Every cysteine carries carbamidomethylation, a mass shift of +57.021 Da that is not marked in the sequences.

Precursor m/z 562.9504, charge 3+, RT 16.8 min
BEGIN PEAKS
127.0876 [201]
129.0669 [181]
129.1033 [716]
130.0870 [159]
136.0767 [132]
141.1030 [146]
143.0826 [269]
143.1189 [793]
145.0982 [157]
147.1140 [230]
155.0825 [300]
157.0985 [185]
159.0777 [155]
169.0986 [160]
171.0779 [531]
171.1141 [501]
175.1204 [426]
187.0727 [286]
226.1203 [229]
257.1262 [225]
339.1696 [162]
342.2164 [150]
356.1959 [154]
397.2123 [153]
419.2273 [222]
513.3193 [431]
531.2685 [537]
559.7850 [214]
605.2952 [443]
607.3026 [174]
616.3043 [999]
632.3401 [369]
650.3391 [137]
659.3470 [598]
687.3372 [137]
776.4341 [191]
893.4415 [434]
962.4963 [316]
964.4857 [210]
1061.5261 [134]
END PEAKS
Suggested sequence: unknown
Measured neutral mass: 1685.829 Da

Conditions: Organisms in this study: Rattus norvegicus and Cavia porcellus. The sample: run type: fraction series; material: cochlea (whole tissue); health: healthy; extract: SDS-PAGE in-gel trypsin digest; fraction: gel slice 2. The digestion used trypsin. The fragmentation method was HCD, and the measurements were made on Q Exactive.